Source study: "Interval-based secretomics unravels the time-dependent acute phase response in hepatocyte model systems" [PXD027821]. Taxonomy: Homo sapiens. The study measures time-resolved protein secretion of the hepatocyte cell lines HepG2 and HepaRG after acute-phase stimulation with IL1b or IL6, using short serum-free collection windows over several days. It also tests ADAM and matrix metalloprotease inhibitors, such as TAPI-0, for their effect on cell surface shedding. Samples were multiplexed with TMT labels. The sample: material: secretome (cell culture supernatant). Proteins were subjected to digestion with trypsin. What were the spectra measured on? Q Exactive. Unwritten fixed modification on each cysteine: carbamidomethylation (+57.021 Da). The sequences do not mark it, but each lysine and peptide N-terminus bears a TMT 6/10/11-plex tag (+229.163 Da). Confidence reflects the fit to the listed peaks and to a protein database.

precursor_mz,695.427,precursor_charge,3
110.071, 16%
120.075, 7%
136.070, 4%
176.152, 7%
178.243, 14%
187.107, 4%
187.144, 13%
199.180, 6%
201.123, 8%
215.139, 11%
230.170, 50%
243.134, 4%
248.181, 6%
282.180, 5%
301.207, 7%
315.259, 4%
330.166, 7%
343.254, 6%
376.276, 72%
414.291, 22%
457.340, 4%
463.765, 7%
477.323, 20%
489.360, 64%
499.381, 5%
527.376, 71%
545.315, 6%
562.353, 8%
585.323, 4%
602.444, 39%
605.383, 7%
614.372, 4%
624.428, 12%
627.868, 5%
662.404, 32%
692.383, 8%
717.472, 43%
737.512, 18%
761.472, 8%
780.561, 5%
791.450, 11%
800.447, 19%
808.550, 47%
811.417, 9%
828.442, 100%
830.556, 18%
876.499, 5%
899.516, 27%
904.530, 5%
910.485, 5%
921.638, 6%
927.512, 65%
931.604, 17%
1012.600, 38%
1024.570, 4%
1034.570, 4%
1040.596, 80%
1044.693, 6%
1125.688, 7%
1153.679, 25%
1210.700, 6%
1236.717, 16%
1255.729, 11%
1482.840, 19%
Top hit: RESPEVLLTLDILK - 99%
Molecular formula: C89[13C]8H168N20[15N]2O27 | Monoisotopic mass: 2083.2658 Da | Bonds covered: 9 of 13 | Order taken from the database: R1-E5
Interpreted peaks: 376.28 y1, 489.36 y2, 602.44 y3, 717.47 y4, 830.56 y5, 931.60 y6, 1044.69 y7, 828.44 b5, 927.51 b6, 1040.60 b7, 1153.68 b8, 627.87 b9²⁺, 1482.84 b11, 585.32 b3-NH3, 811.42 b5-NH3, 910.49 b6-NH3, 1236.72 b9-H2O, 800.45 a5, 899.52 a6, 1012.60 a7, 1125.69 a8, 187.14 internal LT-CO, 215.14 internal LT, 330.17 internal TLD, 230.17 whole tag